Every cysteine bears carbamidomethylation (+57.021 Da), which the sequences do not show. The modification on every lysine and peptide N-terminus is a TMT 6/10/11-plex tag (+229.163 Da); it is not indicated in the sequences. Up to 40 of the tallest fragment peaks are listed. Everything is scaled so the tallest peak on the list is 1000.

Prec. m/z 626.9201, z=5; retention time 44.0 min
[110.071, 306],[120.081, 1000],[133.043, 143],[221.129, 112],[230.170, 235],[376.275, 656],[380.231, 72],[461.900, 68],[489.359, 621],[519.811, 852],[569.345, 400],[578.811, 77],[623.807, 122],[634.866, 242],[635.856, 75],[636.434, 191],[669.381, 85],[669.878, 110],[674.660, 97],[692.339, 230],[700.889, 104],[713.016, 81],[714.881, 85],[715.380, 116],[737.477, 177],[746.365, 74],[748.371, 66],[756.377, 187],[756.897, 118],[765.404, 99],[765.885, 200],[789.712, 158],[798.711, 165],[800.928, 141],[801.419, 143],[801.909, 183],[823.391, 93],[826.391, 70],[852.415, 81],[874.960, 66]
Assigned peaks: y1 at 376.275, y2 at 489.359, y3 at 636.434, y4 at 737.477, y8^2 at 623.807, y9^2 at 692.339, y9^3 at 461.900, b7^2 at 519.811, b8^2 at 569.345, b9^2 at 634.866, b10^2 at 714.881, b11^2 at 765.404, b12^2 at 800.928, b15^3 at 674.660, b18^3 at 798.711, b11-17^2 at 756.897, imm(H) at 110.071, imm(F) at 120.081, imm(C(cam)) at 133.043, intact tag at 230.170, b10^2 isotope at 715.380
Peptide candidates:
#1 LVRPEVDVMCTAFHDNEETFLK with a sodium ion in place of a proton (+21.982 Da) (unlocalised), probability 0.90
From protein: Albumin (ALB, P02768)
Protein's organism: Homo sapiens
Precursor neutral mass: 3129.564 Da

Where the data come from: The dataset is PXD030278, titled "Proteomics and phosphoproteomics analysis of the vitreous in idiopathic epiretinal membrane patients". Sample source (organism): Homo sapiens. Vitreous lysed with protease and phosphatase inhibitors, acetone-precipitated, trypsin-digested, TMT-labelled, high-pH RP fractionated into 9 fractions, IMAC phosphopeptide enrichment; nanoLC-MS/MS on Orbitrap Exploris 480 with FAIMS, DDA HCD. Recorded for this sample: material: vitreous humor. The peptides come from proteins digested with trypsin. Instrument used: Orbitrap Exploris 480. Fragmentation used: HCD.